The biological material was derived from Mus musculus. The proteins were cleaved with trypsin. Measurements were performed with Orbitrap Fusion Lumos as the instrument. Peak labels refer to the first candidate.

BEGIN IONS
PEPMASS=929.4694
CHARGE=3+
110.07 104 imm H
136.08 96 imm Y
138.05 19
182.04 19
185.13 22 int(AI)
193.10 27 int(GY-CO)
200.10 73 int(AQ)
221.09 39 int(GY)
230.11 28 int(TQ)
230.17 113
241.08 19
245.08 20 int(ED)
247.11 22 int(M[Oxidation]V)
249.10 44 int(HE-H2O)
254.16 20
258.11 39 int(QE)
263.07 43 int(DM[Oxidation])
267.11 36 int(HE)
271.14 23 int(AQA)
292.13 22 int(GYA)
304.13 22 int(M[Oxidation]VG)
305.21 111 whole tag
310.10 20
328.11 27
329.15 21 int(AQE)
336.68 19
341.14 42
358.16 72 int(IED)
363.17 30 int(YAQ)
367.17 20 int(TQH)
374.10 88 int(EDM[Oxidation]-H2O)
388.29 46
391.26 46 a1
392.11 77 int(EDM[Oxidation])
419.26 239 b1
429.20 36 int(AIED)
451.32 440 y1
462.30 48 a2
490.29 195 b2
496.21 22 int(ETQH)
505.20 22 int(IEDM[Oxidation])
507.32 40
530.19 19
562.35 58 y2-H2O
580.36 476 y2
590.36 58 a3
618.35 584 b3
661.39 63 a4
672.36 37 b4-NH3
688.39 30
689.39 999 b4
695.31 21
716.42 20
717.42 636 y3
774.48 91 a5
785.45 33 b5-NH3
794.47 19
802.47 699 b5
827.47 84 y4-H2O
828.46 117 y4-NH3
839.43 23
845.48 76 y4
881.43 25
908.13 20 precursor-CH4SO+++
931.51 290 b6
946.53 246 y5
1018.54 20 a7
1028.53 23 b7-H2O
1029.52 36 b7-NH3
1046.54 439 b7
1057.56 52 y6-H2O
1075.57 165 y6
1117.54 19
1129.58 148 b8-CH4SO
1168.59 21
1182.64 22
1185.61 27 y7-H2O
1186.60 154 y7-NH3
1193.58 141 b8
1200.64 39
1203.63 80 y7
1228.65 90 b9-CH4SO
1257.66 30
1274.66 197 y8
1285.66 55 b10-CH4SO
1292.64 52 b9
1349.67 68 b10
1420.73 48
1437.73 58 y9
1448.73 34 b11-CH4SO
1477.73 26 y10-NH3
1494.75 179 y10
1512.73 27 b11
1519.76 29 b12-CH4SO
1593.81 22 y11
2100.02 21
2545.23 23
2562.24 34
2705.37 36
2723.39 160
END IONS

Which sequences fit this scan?
[TMTpro]-NAQAIEDM[Oxidation]VGYAQETQHEK[TMTpro] 0.99

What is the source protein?
26S proteasome non-ATPase regulatory subunit 1 (Psmd1, Q3TXS7), residues 525 to 543.